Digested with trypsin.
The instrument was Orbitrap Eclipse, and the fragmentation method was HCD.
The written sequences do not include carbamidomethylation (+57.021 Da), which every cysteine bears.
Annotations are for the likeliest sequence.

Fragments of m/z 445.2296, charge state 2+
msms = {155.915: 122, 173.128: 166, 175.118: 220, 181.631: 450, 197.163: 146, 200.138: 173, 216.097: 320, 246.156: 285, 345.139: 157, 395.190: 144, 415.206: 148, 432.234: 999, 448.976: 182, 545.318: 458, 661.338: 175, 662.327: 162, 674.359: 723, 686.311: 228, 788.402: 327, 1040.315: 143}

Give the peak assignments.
[(175.12, "y1"), (216.10, "b2"), (246.16, "y2"), (345.14, "b3"), (415.21, "y3-NH3"), (432.23, "y3"), (545.32, "y4"), (674.36, "y5"), (788.40, "y6")]

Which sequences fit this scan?
TNELWAR (confidence 99%)

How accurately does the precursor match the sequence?
Expected m/z 445.2300; deviation -0.8 ppm.

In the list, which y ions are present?
y1, y2, y3, y4, y5 and y6.

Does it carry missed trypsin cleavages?
The peptide contains none.